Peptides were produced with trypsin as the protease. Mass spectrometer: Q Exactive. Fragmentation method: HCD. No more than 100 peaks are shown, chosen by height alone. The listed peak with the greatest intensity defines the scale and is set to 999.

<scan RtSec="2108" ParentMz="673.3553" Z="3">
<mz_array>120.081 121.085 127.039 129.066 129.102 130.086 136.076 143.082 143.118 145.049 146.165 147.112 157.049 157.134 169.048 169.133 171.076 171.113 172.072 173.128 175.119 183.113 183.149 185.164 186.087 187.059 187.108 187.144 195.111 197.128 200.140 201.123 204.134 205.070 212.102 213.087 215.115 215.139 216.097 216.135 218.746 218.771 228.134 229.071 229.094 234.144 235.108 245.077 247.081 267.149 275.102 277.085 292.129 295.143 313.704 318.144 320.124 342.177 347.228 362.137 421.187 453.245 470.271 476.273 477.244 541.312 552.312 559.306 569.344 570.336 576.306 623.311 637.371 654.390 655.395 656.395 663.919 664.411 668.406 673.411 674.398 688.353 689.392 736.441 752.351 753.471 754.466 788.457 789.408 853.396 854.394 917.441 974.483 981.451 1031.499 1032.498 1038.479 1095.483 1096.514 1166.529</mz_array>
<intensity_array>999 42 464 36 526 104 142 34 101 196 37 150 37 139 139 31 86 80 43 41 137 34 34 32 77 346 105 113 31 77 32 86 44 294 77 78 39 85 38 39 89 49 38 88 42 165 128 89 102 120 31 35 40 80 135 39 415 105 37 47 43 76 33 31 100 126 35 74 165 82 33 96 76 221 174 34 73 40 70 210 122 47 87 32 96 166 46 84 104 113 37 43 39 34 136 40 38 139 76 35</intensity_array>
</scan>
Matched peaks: 147.112 (y1+) | 234.144 (y2+) | 347.228 (y3+) | 476.273 (y4+) | 623.311 (y5+) | 752.351 (y6+) | 853.396 (y7+) | 981.451 (y9+) | 1038.479 (y10+) | 1095.483 (y11+) | 1166.529 (y12+) | 541.312 (b5+) | 654.390 (b6+) | 753.471 (b7+) | 129.102 (y1-H2O+) | 130.086 (y1-NH3+) | 216.135 (y2-H2O+) | 559.306 (y5-CH4SO+) | 688.353 (y6-CH4SO+) | 974.483 (y10-CH4SO+) | 1031.499 (y11-CH4SO+) | 637.371 (b6-NH3+) | 736.441 (b7-NH3+) | 157.134 (a2+) | 655.395 (b6+ 13C) | 656.395 (b6+ 13C2) | 854.394 (y7+ 13C) | 1032.498 (y11-CH4SO+ 13C)
Possible sequences: {"AIKNNLVVAGGGATEM[Oxidation]ELSK": 0.99}
PTMs: oxidation on M16
Chemical formula: C85H148N24O30S
Error: -3.6 ppm
Cleavages seen: 14 of 19
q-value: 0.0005
Measured neutral mass: 2017.044 Da